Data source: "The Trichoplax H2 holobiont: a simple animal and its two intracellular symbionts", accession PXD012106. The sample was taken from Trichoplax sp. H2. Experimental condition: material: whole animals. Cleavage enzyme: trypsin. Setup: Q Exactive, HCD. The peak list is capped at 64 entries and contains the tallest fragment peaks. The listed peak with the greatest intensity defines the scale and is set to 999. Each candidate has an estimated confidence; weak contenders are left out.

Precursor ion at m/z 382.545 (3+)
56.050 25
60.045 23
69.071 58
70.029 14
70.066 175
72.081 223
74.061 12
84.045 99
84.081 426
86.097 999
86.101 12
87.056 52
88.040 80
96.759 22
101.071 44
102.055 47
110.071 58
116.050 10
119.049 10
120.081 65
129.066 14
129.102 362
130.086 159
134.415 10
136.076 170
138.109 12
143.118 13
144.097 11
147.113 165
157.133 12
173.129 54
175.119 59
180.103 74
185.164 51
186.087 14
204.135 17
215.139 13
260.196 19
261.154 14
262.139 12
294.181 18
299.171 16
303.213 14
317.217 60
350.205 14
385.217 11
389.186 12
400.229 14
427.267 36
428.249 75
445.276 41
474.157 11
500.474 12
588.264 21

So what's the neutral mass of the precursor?
M = (m/z − 1.00728) × 3 = 1144.613 Da.

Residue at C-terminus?
Lysine, written K.

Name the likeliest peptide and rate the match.
KTENDIQGLK
Match confidence: near certain

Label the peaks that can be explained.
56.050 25 unknown
60.045 23 unknown
69.071 58 unknown
70.029 14 unknown
70.066 175 unknown
72.081 223 unknown
74.061 12 y1++
84.045 99 Imm-E-H2O
84.081 426 Imm-K-NH3
86.097 999 Imm-L/I
86.101 12 unknown
87.056 52 Imm-N
88.040 80 Imm-D
96.759 22 unknown
101.071 44 Imm-Q
102.055 47 Imm-E
110.071 58 unknown
116.050 10 unknown
119.049 10 unknown
120.081 65 unknown
129.066 14 unknown
129.102 362 y1-H2O
130.086 159 y1-NH3
134.415 10 unknown
136.076 170 unknown
138.109 12 unknown
143.118 13 unknown
144.097 11 unknown
147.113 165 y1
157.133 12 unknown
173.129 54 unknown
175.119 59 unknown
180.103 74 b3++
185.164 51 unknown
186.087 14 int(QG)
204.135 17 unknown
215.139 13 unknown
260.196 19 y2
261.154 14 unknown
262.139 12 unknown
294.181 18 unknown
299.171 16 int(IQG)
303.213 14 unknown
317.217 60 y3
350.205 14 unknown
385.217 11 y7-H2O++
389.186 12 unknown
400.229 14 unknown
427.267 36 y4-H2O
428.249 75 y4-NH3
445.276 41 y4
474.157 11 unknown
500.474 12 unknown
588.264 21 b5

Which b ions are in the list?
b3 and b5.

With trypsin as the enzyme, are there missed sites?
n = 1; after K1.

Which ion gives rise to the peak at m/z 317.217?
Peak m/z 317.217 -> y3: the last 3 residues (GLK), charge 1+.